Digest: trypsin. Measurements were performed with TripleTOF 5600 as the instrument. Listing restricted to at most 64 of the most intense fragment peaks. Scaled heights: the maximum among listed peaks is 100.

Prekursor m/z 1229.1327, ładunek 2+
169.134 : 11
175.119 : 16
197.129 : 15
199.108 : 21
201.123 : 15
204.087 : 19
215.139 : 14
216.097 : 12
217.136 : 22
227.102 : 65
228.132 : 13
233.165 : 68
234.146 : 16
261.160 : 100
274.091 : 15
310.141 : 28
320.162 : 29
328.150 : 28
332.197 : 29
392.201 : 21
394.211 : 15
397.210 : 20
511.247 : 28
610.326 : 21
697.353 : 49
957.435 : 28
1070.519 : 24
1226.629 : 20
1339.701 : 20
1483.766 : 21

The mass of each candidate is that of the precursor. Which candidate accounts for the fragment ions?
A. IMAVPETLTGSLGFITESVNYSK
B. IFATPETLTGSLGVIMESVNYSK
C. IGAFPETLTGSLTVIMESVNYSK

Select B (IFATPETLTGSLGVIMESVNYSK).

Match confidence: secure
Fragment matches: 197.13 is int. TL-H2O | 199.11 is int. TP | 201.12 is int. SL | 215.14 is int. TL | 227.10 is int. PE | 233.17 is a2 | 234.15 is y2 | 261.16 is b2 | 310.14 is int. TPE-H2O | 320.16 is int. FAT | 328.15 is int. TPE | 332.20 is b3 | 397.21 is y3 | 511.25 is y4 | 610.33 is y5 | 697.35 is y6 | 957.44 is y8 | 1070.52 is y9 | 1226.63 is y11 | 1339.70 is y12 | 1483.77 is y14